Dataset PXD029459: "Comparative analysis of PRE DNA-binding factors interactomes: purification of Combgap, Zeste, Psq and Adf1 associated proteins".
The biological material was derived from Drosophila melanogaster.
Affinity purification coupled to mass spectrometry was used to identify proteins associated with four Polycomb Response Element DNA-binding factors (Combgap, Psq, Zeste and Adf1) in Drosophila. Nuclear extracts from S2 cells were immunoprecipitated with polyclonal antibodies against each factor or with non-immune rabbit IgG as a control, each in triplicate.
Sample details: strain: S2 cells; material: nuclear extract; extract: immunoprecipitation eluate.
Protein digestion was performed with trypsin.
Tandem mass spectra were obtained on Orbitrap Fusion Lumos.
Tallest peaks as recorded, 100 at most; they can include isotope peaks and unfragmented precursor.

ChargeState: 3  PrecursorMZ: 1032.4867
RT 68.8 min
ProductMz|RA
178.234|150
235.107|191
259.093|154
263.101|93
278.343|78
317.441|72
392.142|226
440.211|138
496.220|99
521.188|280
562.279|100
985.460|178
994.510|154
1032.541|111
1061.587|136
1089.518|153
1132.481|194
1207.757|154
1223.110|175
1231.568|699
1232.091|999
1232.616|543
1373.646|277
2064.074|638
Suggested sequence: DFEELPTYITDGLEVHFATTYEDVYK
Estimated confidence: 60%
Matched peaks: 1231.568 y21^2 | 521.188 b4 | 1373.646 y11 | 392.142 b3 | 235.107 a2 | 985.460 y17-18^2 | 1089.518 y9 | 263.101 b2